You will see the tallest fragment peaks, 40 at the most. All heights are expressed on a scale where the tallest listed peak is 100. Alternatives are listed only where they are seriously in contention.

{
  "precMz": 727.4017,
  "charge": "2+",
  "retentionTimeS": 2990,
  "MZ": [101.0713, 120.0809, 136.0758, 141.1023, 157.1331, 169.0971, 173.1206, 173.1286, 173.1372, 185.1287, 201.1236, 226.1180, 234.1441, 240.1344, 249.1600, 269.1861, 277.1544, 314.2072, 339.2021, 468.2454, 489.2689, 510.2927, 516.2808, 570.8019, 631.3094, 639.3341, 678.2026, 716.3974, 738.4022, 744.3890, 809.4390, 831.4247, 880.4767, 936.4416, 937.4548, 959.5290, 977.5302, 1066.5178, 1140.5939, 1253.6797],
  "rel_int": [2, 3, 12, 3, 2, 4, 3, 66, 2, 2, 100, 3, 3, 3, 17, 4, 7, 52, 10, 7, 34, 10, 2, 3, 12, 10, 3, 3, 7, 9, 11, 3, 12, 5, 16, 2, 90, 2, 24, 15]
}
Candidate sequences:
- TVIYPAAVEYLSK: 0.99
Monoisotopic mass: 1452.7864 Da; Precursor error: +1.7 ppm; Share of listed intensity explained: 89%; Cleavages seen: 9 of 12; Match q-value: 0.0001; Protein: Glutamate--ammonia ligase (glnN, P77970); Protein positions: 617-629; Precursor neutral mass: 1452.789 Da
What each peak is: y2+ = 234.1441 | y4+ = 510.2927 | y5+ = 639.3341 | y6+ = 738.4022 | y7+ = 809.4390 | y8+ = 880.4767 | y9+ = 977.5302 | y9++ = 489.2689 | y10+ = 1140.5939 | y10++ = 570.8019 | y11+ = 1253.6797 | b2+ = 201.1236 | b3+ = 314.2072 | b7+ = 716.3974 | a2+ = 173.1286 | int(PA-CO) = 141.1023 | int(PA) = 169.0971 | int(PAA) = 240.1344 | int(IY-CO) = 249.1600 | int(IY) = 277.1544 | int(PAAV) = 339.2021 | int(PAAVE) = 468.2454 | int(PAAVEY) = 631.3094 | Imm-Y = 136.0758

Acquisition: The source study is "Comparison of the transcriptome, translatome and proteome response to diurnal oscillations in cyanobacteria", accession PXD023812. Taxon: Synechocystis sp. PCC 6803 substr. GT-I. Sample conditions: strain: PCC 6803 substrain GT-I; material: cells; medium: BG-11; setting: turbidostat photobioreactor, artificial day-night light regime, 7% CO2. Proteolysis: trypsin. Which instrument and fragmentation? Q Exactive HF and HCD.